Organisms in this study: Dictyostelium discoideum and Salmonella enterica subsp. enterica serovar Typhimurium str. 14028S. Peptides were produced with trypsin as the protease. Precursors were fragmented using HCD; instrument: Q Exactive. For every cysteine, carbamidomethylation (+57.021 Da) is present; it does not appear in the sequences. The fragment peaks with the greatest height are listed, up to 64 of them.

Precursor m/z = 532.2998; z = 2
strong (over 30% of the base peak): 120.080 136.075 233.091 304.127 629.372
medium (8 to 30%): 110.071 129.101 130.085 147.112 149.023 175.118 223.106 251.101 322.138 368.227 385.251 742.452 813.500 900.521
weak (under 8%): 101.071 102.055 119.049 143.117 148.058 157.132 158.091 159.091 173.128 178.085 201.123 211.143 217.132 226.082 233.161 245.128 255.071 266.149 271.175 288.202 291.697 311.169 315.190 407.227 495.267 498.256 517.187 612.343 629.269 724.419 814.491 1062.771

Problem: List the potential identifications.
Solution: {"YSALPFPLR": 0.99}

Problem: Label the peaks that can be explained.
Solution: y1+ +R at 175.118, y2+ +L at 288.202, y3+ +P at 385.251, y5+ +PF at 629.372, y5++ at 315.190, y6+ +L at 742.452, y7+ +A at 813.500, y8+ +S at 900.521, b2+ +YS at 251.101, b3+ +A at 322.138, y1-NH3+ at 158.091, y2-NH3+ at 271.175, y3-NH3+ at 368.227, y5-NH3+ at 612.343, b2-H2O+ at 233.091, b3-H2O+ at 304.127, a2+ at 223.106, int LP at 211.143, int PF-CO at 217.132, int PF at 245.128, immonium F at 120.080, immonium Y at 136.075

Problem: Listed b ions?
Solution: b2 and b3.

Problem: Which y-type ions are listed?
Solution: y1, y2, y3, y5, y6, y7 and y8.

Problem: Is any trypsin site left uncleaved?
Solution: No site was missed.